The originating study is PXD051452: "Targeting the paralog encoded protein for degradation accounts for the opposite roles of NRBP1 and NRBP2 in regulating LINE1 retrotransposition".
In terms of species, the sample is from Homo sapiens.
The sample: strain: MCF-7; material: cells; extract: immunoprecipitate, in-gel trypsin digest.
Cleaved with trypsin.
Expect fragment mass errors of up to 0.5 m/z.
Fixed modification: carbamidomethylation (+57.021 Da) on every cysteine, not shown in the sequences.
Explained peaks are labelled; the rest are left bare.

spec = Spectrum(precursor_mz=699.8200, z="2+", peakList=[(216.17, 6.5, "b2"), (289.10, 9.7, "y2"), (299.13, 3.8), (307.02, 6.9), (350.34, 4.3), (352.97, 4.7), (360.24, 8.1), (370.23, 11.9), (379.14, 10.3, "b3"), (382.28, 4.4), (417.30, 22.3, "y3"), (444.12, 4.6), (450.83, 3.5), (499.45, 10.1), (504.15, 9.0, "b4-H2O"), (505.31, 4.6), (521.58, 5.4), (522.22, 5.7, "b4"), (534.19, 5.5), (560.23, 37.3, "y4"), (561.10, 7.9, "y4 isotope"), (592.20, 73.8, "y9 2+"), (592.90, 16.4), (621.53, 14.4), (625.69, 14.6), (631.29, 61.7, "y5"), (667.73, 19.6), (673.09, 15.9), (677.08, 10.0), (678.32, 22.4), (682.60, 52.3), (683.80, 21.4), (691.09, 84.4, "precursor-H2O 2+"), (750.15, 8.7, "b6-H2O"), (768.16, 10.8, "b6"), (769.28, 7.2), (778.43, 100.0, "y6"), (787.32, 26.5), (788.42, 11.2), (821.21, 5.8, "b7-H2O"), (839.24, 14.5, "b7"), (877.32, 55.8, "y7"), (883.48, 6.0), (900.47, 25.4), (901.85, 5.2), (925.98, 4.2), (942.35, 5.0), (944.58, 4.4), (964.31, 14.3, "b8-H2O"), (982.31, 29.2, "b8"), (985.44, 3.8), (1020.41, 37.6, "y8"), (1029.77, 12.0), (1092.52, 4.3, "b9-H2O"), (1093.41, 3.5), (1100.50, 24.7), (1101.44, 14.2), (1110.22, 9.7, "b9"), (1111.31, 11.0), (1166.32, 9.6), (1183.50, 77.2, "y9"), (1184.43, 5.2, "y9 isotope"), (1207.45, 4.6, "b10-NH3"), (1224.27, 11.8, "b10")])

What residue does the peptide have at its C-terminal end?
R, arginine.

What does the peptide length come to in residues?
The peptide has 11 residues.

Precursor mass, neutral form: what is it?
The m/z less the proton mass (1.00728), all multiplied by 2, is 1397.625 Da.

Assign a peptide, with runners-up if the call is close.
SQYE[+14.0157]VM[+15.9949]AE[+14.0157]QNR, 90%

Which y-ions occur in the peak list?
y2, y3, y4, y5, y6, y7, y8 and y9.